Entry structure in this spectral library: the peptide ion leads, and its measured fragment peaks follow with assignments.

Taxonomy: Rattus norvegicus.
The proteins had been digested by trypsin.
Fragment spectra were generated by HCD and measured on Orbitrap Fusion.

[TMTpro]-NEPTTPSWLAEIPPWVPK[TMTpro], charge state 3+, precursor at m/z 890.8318
159.092 36 imm(W)
167.082 2 internal PS-H2O
173.499 18
173.503 3
185.092 4 internal PS
185.128 2 internal LA
195.113 2 internal PP
201.087 3 internal AE
230.170 4
233.180 2
256.144 6 internal PW-CO
258.160 4
274.690 2 y2++
284.139 14 internal PW
300.170 2 internal WL
305.215 4 tag ion
325.166 3
343.176 5
353.161 6 internal PSW-H2O
371.171 7 internal PSW
381.192 12 internal PPW
383.208 5 internal PWV
388.288 3
406.217 4
415.223 10
419.257 6 b1
451.320 9 y1
452.266 15
456.260 2
465.790 3 y5++
466.245 2
480.261 17 internal PPWV
484.256 3 internal PSWL
507.265 3
514.317 35 y6++
516.269 2
520.305 2 a2
547.370 5
548.300 21 b2
548.373 100 y2
555.292 2 internal PSWLA
577.301 2
600.305 12
647.441 9 y3
656.847 3
666.353 2
684.335 4 internal PSWLAE
692.363 3
728.391 2 b4-H2O
746.401 9 b4
803.422 6
811.425 2
819.453 3 a5
829.437 12 b5-H2O
833.520 4 y4
847.448 35 b5
930.573 4 y5
1013.522 10 b7-H2O
1027.625 22 y6
1031.533 12 b7
1189.615 2 a8
1200.600 2
1217.611 4 b8
1530.775 5 b11
Estimated probability: 99%

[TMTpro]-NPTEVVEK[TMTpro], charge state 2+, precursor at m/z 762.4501
173.150 4
173.498 16
173.503 5
175.119 6
179.170 3
199.108 4 internal PT
230.170 31
232.177 5
233.180 14
248.194 7
305.215 33 tag ion
310.140 4 internal PTE-H2O
322.241 4
323.225 5
328.150 9 internal PTE
348.257 28
374.236 3
376.252 33
388.288 9
391.263 24 a1
392.246 4
404.282 3
413.166 6
419.258 100 b1
427.219 10 internal PTEV
451.320 48 y1
516.310 4 b2
522.357 7
526.287 4 internal PTEVV
535.324 4
544.342 3
562.352 4 y2-H2O
580.363 28 y2
589.363 4 a3
617.358 10 b3
623.405 10
673.384 3
679.431 32 y3
718.405 7 a4
728.394 3 b4-H2O
736.489 6
740.912 8
746.401 29 b4
753.900 9
753.939 4 p-NH3++
778.500 13 y4
788.411 7
845.469 27 b5
901.496 6
907.541 6 y5
944.536 15 b6
1073.581 10 b7
1087.634 4 y7-H2O
1105.641 32 y7
1148.647 10
1219.686 7
1294.731 4
1345.740 4
1350.757 3
1362.755 15
1363.757 18
1366.766 11
1367.768 14
1368.774 22
Estimated probability: 99%

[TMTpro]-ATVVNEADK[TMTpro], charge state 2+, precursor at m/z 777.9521
120.081 11
173.150 6
173.499 23
175.119 16
179.170 5
230.170 55
232.177 12
233.180 26
244.093 11 internal NE
305.214 63 tag ion
322.241 5
323.225 18
348.257 27 a1
376.252 86 b1
388.288 22
404.283 6
433.273 17
449.304 9 a2
451.320 100 y1
459.289 13 b2-H2O
464.738 8
465.245 15
477.299 81 b2
532.341 5
534.724 7
536.282 16
546.357 7
548.373 24 a3
558.357 18 b3-H2O
566.346 35 y2
576.368 78 b3
618.320 10
637.384 40 y3
647.441 9 a4
662.367 5
665.325 17
675.436 62 b4
714.447 12
732.458 6
745.894 5
766.426 19 y4
768.947 8 p-H2O++
789.479 23 b5
794.368 10
845.447 14
863.442 7 y5-NH3
880.469 36 y5
890.527 5 a6
918.521 31 b6
979.538 26 y6
989.558 17 b7
1078.606 13 y7
1104.585 26 b8
1179.653 13 y8
1250.689 8
1325.735 8
1330.643 5
1376.749 5
1377.742 7
1381.759 6
1393.762 14
1394.762 35
1398.774 21
1399.779 52
Estimated probability: 99%

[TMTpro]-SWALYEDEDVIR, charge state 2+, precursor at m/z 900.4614
136.076 11 imm(Y)
173.499 48
175.119 66 y1
230.170 66
232.177 10
233.180 28
242.150 9
243.134 9
271.176 12 y2-NH3
288.203 15 y2
305.214 61 tag ion
323.225 9
360.104 9 internal DED
364.252 10 a1
369.262 10 y3-H2O
387.271 100 y3
388.288 10
392.246 36 b1
419.257 20
425.804 16
451.320 36
459.289 26
476.328 37
502.298 31 y4
532.870 23
544.378 27
548.373 9
572.373 46
578.326 16 b2
582.360 10
615.346 11
631.341 71 y5
633.899 43
649.363 39 b3
661.384 10
685.403 17
691.446 10
695.443 15
713.915 19
719.440 27
722.428 27
737.516 12
746.368 14 y6
762.446 32 b4
763.945 10
777.943 19
834.980 10
843.491 37
920.472 12
925.510 14 b5
990.505 16
991.508 18
1038.472 12 y8
1103.590 10
1104.591 17
1151.556 15 y9
1222.596 16 y10
1408.674 11 y11
1413.645 17 b9
1530.856 9
1638.771 11
1639.775 31
1642.787 15
1643.791 29
Estimated probability: 99%

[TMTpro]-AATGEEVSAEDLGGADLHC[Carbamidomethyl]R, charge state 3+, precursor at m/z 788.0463
159.076 13 internal TG
169.097 4
173.092 4 internal AT
173.497 6
173.502 7
175.119 9 y1
187.071 12 internal GE
201.087 6 internal AE
201.123 9
227.066 4 internal ED-H2O
230.170 5
245.077 6 internal ED
251.150 4 internal LH
259.092 6 internal EE
265.667 4
280.129 7
286.176 6
288.119 10 internal TGE
294.177 11
298.104 4 internal GEE-H2O
298.140 5
305.215 5 tag ion
316.114 14 internal GEE
318.123 5 y2-NH3
335.150 17 y2
348.257 4 a1
358.699 8
362.236 6
367.704 14
376.252 21 b1
383.229 61
403.146 11 internal SAED
406.262 44
423.220 6
432.225 16
443.203 5 y8++
447.289 27 b2
455.182 8 y3-NH3
472.209 18 y3
499.745 4 y9++
516.270 12
525.275 6
530.325 4 b3-H2O
548.336 39 b3
568.266 6 y4-NH3
585.293 45 y4
605.358 34 b4
700.319 11 y5
706.406 7 a5
734.401 66 b5
771.357 7 y6
828.378 18 y7
835.448 11 a6
863.443 100 b6
885.400 63 y8
962.511 20 b7
998.484 25 y9
1031.532 6 b8-H2O
1049.544 5 b8
1113.511 19 y10
1224.542 5 y11-H2O
1242.554 11 y11
1313.589 7 y12
1400.624 12 y13
Estimated probability: 99%